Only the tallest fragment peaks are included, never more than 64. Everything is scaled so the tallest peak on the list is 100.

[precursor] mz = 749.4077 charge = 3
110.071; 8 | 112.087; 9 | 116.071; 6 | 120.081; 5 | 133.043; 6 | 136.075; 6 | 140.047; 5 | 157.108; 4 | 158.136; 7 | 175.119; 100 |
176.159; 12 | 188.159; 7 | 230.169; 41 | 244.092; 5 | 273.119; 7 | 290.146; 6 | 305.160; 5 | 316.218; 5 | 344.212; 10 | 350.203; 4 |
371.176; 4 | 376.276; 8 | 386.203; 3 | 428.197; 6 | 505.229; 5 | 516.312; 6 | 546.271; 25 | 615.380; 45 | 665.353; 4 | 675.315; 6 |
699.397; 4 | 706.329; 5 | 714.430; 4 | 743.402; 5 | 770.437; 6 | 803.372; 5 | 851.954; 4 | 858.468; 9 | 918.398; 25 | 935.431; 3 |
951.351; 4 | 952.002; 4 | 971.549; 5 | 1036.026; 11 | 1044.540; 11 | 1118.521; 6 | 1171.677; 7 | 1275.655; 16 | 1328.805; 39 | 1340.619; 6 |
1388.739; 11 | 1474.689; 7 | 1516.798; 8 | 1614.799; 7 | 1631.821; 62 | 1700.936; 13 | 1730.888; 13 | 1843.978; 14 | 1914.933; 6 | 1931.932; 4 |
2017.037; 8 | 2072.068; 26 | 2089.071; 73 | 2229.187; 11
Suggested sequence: (tmt)-NSDEQDK(tmt)IQDVLIDR, 0.99
Mods: a TMT 6/10/11-plex tag on the N-terminus and a TMT 6/10/11-plex tag on K7 | Theoretical neutral mass: 2245.1956 Da | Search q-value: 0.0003 | Precursor neutral mass: 2245.201 Da
Peak labels: Imm-R-NH3 = 112.087, y1-H2O = 157.108, y1 = 175.119, cleaved tag = 230.169, int QD = 244.092, y2-NH3 = 273.119, y2 = 290.146, a1 = 316.218, b1 = 344.212, y3-NH3 = 386.203, y4 = 516.312, b3 = 546.271, y5 = 615.380, b4 = 675.315, int QDK(tmt)I = 714.430, precursor-H2O 3+ = 743.402, b5 = 803.372, y7 = 858.468, b6 = 918.398, y14 2+ = 952.002, y8 = 971.549, b7 = 1275.655, y9 = 1328.805, b8 = 1388.739, b9 = 1516.798, b10-NH3 = 1614.799, b10 = 1631.821, y12 = 1700.936, b11 = 1730.888, b12 = 1843.978

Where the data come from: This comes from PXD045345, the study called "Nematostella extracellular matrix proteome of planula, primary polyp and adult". The origin of the sample is Nematostella vectensis. Experimental condition: material: decellularized mesoglea (extracellular matrix). The proteins underwent trypsin digestion. Instrument used: Q Exactive.